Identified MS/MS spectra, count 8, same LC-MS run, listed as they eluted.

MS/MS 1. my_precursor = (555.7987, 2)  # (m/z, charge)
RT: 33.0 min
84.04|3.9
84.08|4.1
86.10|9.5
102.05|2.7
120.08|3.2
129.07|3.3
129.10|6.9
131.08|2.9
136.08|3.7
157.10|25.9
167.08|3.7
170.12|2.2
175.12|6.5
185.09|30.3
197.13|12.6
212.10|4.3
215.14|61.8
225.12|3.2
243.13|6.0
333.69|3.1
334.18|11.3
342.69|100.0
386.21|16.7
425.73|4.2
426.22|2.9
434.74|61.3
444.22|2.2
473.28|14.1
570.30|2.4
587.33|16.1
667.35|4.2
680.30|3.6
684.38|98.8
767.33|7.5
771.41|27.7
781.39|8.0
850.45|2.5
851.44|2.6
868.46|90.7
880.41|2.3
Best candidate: EIPSPNGGAIR
ID confidence: 0.99
Calculated monoisotopic mass: 1109.5829 Da; Backbone bonds with an ion: 6 of 10; Species: Pisum sativum; Neutral mass: 1109.583 Da
Identified fragments: 84.04 Imm-E-H2O, 86.10 Imm-L/I, 102.05 a1, 129.07 int. GA, 157.10 int. PS-CO, 167.08 int. PS-H2O, 175.12 y1, 185.09 int. PS, 212.10 int. PN, 215.14 a2, 225.12 b2-H2O, 243.13 b2, 334.18 y7-NH3++, 342.69 y7++, 386.21 y8++, 425.73 y9-H2O++, 426.22 y9-NH3++, 434.74 y9++, 473.28 y5, 570.30 y6-NH3, 587.33 y6, 667.35 y7-NH3, 684.38 y7, 771.41 y8, 850.45 y9-H2O, 851.44 y9-NH3, 868.46 y9

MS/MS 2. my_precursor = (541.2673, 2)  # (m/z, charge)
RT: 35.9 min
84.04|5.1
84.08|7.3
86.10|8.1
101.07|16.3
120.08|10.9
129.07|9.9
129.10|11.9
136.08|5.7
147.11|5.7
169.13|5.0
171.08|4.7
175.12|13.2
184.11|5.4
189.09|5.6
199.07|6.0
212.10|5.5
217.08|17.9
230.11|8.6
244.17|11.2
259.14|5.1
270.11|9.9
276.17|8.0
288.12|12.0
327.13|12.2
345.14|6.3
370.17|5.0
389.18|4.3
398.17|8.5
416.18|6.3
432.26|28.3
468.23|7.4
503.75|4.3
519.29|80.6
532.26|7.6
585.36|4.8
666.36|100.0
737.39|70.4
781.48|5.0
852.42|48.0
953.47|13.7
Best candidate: GATDAFSGVTR
ID confidence: 0.99
Calculated monoisotopic mass: 1080.5200 Da; Backbone bonds with an ion: 8 of 10; Species: Pisum sativum; Neutral mass: 1080.520 Da
Identified fragments: 101.07 a2, 120.08 Imm-F, 129.07 b2, 175.12 y1, 189.09 int. TD-CO, 199.07 int. TD-H2O, 212.10 b3-H2O, 217.08 int. TD, 230.11 b3, 259.14 y2-NH3, 270.11 int. ATD-H2O, 276.17 y2, 288.12 int. ATD, 327.13 b4-H2O, 345.14 b4, 398.17 b5-H2O, 416.18 b5, 432.26 y4, 468.23 y9-H2O++, 503.75 y10-H2O++, 519.29 y5, 532.26 prec-H2O++, 666.36 y6, 737.39 y7, 852.42 y8, 953.47 y9

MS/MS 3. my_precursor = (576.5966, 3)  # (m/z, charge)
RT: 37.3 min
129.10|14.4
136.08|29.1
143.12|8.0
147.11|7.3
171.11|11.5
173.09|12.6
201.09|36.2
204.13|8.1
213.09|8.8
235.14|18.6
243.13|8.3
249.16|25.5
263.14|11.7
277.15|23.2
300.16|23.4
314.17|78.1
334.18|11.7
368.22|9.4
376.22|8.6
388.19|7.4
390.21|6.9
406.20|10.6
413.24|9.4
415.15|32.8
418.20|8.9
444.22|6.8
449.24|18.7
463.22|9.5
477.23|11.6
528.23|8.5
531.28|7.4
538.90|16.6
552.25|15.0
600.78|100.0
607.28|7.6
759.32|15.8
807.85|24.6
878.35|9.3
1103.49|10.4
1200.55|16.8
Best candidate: LPDSDPPKDEDEWGK
ID confidence: 0.99
Calculated monoisotopic mass: 1726.7686 Da; Backbone bonds with an ion: 8 of 14; Neutral mass: 1726.768 Da
Identified fragments: 129.10 y1-H2O, 147.11 y1, 204.13 y2, 390.21 y3, 415.15 int. PDSD, 528.23 b5, 538.90 y14+++, 552.25 y9++, 600.78 y10++, 759.32 y13++, 807.85 y14++, 878.35 y7, 1103.49 y9, 1200.55 y10

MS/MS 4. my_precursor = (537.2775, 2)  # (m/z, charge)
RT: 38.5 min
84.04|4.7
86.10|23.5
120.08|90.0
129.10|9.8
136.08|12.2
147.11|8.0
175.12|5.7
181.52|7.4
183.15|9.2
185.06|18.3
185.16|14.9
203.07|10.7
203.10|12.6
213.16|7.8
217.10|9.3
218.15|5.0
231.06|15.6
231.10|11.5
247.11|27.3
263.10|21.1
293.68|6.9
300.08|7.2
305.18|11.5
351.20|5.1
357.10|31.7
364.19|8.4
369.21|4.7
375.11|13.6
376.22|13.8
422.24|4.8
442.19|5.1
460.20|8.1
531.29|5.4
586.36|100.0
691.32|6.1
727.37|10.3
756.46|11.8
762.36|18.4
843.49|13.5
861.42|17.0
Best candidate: DDSGIPIASAK
ID confidence: 0.99
Calculated monoisotopic mass: 1072.5401 Da; Backbone bonds with an ion: 8 of 10; Species: Pisum sativum; Neutral mass: 1072.540 Da
Identified fragments: 86.10 Imm-L/I, 129.10 y1-H2O, 147.11 y1, 203.07 a2, 218.15 y2, 231.06 b2, 293.68 y6++, 300.08 b3-H2O, 305.18 y3, 357.10 b4-H2O, 369.21 int. PIAS, 375.11 b4, 376.22 y4, 586.36 y6, 756.46 y8, 843.49 y9
Further peaks fit a co-eluting peptide: VLVAC(+57.02)GEGLR, 2+, precursor 537.29. Ions: 175.12 y1, 213.16 b2, 531.29 y5, 691.32 y6, 762.36 y7, 861.42 y8

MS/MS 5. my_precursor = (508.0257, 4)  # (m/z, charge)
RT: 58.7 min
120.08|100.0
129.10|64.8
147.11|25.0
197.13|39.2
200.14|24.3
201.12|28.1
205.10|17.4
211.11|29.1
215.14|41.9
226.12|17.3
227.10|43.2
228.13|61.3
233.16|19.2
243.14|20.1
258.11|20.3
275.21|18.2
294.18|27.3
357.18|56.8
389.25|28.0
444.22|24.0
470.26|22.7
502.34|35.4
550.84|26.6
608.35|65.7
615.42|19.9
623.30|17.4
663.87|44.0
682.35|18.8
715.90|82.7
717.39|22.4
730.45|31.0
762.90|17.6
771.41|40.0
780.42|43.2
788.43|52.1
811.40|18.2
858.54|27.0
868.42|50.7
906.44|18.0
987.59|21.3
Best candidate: VQELESQDLEKDILNKK
ID confidence: 0.99
Calculated monoisotopic mass: 2028.0739 Da; Backbone bonds with an ion: 14 of 16; Neutral mass: 2028.074 Da
Identified fragments: 129.10 y1-H2O, 147.11 y1, 200.14 a2, 211.11 b2-NH3, 215.14 int. EL-CO, 228.13 b2, 243.14 int. EL, 258.11 int. QE, 275.21 y2, 357.18 b3, 389.25 y3, 470.26 b4, 502.34 y4, 550.84 y9++, 608.35 y10++, 615.42 y5, 663.87 y11-NH3++, 715.90 y12++, 730.45 y6, 771.41 y13-H2O++, 780.42 y13++, 858.54 y7, 987.59 y8

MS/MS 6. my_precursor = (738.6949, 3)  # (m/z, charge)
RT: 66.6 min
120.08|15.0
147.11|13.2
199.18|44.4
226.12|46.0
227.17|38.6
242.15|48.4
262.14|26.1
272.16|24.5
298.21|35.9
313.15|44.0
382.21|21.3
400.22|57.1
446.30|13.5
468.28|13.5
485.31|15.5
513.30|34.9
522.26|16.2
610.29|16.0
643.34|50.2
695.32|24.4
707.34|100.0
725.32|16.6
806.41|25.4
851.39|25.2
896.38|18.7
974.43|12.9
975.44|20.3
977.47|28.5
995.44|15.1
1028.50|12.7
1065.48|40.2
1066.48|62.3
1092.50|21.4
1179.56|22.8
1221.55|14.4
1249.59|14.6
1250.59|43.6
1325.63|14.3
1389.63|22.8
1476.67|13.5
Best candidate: SAIQLPQSPAEDGNVGQM(+15.99)IDK
ID confidence: 0.99
Calculated monoisotopic mass: 2213.0634 Da; Backbone bonds with an ion: 14 of 20; Species: Pisum sativum; Neutral mass: 2213.063 Da
Identified fragments: 147.11 y1, 226.12 int. PQ, 242.15 int. IQ, 262.14 y2, 272.16 b3, 313.15 int. PQS, 382.21 b4-H2O, 400.22 b4, 485.31 a5, 513.30 b5, 522.26 y4, 610.29 int. PQSPAE, 643.34 y6-CH4SO, 695.32 y13++, 707.34 y6, 806.41 y7, 851.39 y16++, 977.47 y9, 1028.50 y19++, 1092.50 y10, 1221.55 y11, 1325.63 y13-CH4SO, 1389.63 y13, 1476.67 y14

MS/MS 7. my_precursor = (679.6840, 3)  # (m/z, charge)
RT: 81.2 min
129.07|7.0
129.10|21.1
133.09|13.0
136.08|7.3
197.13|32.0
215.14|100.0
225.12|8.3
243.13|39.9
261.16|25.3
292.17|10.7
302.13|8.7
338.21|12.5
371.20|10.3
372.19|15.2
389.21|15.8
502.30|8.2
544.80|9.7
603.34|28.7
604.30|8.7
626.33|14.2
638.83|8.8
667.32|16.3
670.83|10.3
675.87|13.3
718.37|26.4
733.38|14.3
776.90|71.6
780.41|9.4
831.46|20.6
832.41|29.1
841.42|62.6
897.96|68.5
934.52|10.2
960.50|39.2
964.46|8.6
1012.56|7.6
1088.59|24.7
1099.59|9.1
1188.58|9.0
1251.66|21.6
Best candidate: EILESDVYKELDTIQNK
ID confidence: 0.99
Calculated monoisotopic mass: 2036.0314 Da; Backbone bonds with an ion: 14 of 16; Species: Pisum sativum; Neutral mass: 2036.030 Da
Identified fragments: 129.10 y1-H2O, 136.08 Imm-Y, 215.14 a2, 225.12 b2-H2O, 243.13 b2, 261.16 y2, 292.17 int. YK, 302.13 int. SDV, 338.21 b3-H2O, 371.20 y3-H2O, 372.19 y3-NH3, 389.21 y3, 502.30 y4, 544.80 y9++, 603.34 y5, 626.33 y10++, 675.87 y11++, 718.37 y6, 733.38 y12++, 776.90 y13++, 831.46 y7, 832.41 y14-H2O++, 841.42 y14++, 897.96 y15++, 960.50 y8, 1088.59 y9, 1188.58 b10-H2O, 1251.66 y10

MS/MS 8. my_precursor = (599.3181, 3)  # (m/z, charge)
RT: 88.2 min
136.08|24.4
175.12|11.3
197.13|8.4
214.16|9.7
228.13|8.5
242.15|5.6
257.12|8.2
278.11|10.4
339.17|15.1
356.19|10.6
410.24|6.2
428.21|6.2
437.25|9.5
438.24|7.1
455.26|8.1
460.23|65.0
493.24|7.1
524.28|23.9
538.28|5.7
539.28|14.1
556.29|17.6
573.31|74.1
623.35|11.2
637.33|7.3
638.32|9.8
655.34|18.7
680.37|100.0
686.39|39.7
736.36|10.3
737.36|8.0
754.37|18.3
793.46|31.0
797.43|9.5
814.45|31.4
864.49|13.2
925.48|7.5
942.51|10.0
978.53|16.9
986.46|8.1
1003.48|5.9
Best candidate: QDLAQVYNALGVSYVR
ID confidence: 0.99
Calculated monoisotopic mass: 1794.9264 Da; Backbone bonds with an ion: 10 of 15; Species: Pisum sativum; Neutral mass: 1794.932 Da
Identified fragments: 136.08 Imm-Y, 175.12 y1, 228.13 int. QV, 242.15 int. ALG, 278.11 int. YN, 339.17 b3-H2O, 356.19 int. NALG, 428.21 b4, 437.25 y3, 524.28 y4, 623.35 y5, 637.33 b6-H2O, 638.32 b6-NH3, 655.34 b6, 680.37 y6, 793.46 y7, 864.49 y8, 978.53 y9, 986.46 b9-NH3, 1003.48 b9

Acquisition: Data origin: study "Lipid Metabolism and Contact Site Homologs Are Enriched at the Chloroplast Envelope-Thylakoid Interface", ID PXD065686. The material is from Lathyrus oleraceus. The study asks how lipids move from the chloroplast envelope to the thylakoid membrane, testing for direct membrane contacts. Pea chloroplast membranes were split into inner envelope and thylakoid fractions and then separated on continuous sucrose gradients. Serial gradient fractions were profiled by proteomics to find proteins enriched in an intermediate-density membrane population. Proteins were proteolysed with trypsin. The peptides were measured on Orbitrap Eclipse.